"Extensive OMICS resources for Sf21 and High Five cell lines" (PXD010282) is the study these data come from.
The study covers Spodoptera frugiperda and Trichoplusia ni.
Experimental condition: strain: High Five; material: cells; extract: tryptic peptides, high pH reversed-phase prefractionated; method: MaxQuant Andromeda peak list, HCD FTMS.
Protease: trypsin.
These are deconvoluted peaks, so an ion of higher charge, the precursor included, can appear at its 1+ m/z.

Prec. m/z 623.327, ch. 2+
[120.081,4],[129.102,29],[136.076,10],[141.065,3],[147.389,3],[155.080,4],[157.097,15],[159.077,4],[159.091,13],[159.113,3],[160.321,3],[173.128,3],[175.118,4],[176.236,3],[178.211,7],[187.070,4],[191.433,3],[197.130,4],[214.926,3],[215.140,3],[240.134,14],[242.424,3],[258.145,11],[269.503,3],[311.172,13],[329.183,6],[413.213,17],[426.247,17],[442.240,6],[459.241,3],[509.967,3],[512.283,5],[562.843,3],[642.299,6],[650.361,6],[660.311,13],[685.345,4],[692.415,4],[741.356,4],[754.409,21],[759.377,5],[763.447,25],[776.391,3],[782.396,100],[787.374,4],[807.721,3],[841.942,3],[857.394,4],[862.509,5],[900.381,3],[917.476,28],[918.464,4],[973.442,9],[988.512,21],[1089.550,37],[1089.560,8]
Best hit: (carb)-LTAYELVHEK
Chance of being right: 0.85
Modifications: carbamylation on the N-terminus
Chemical formula: C56H88N14O18
Calculated mass: 1244.6401 Da
Share of listed intensity explained: 37%
Cleavages seen: 6 of 9
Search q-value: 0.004
Marked peaks: 129.102 a1, 917.476 y7, 988.512 y8, 754.409 y6, 413.213 y3, 157.097 b1, 240.134 b2-H2O, 311.172 b3-H2O, 258.145 b2, 136.076 imm Y, 1089.560 y9, 329.183 b3, 512.283 y4, 459.241 y7^2+